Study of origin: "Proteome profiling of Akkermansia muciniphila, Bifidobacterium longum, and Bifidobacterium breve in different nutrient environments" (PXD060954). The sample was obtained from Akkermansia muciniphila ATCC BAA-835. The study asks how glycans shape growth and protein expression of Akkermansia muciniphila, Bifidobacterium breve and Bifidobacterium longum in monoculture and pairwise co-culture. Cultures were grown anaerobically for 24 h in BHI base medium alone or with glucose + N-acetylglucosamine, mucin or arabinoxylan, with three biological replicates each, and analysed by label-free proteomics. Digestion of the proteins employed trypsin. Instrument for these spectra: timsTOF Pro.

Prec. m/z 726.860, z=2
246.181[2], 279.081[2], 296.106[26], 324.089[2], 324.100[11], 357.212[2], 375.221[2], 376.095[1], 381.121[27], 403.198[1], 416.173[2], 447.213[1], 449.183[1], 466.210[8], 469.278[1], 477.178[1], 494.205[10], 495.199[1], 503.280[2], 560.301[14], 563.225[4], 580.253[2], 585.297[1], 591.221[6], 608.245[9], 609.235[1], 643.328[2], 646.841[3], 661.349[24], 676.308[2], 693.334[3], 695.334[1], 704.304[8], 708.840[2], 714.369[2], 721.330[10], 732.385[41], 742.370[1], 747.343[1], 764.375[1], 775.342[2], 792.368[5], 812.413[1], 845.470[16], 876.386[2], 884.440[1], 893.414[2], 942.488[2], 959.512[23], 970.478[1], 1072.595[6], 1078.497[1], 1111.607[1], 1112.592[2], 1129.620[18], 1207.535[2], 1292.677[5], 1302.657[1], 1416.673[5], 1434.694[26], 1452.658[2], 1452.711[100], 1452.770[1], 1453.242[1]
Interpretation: C[Carbamidomethyl]YGLNLATGQEVK
Confidence in the match: 0.99
Next best: none found
Modifications: carbamidomethylation on C1
Theoretical neutral mass: 1451.7079 Da
Share of listed intensity explained: 85%
Cleavages seen: 11 of 12
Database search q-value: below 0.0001
From protein: DNA-directed RNA polymerase subunit beta' (rpoC, B2UQY1)
Residues: 900-912
Organism: Akkermansia muciniphila
Labelled peaks:
m/z 246.181: y2
m/z 375.221: y3
m/z 503.280: y4
m/z 560.301: y5
m/z 661.349: y6
m/z 732.385: y7
m/z 845.470: y8
m/z 959.512: y9
m/z 1072.595: y10
m/z 1129.620: y11
m/z 1292.677: y12
m/z 646.841: y12(2+)
m/z 324.100: b2
m/z 381.121: b3
m/z 494.205: b4
m/z 608.245: b5
m/z 721.330: b6
m/z 792.368: b7
m/z 893.414: b8
m/z 1078.497: b10
m/z 1207.535: b11
m/z 357.212: y3-H2O
m/z 714.369: y7-H2O
m/z 942.488: y9-NH3
m/z 1111.607: y11-H2O
m/z 1112.592: y11-NH3
m/z 591.221: b5-NH3
m/z 704.304: b6-NH3
m/z 775.342: b7-NH3
m/z 876.386: b8-NH3
m/z 296.106: a2
m/z 466.210: a4
m/z 580.253: a5
m/z 693.334: a6
m/z 764.375: a7
m/z 1452.711: parent
m/z 416.173: internal TGQE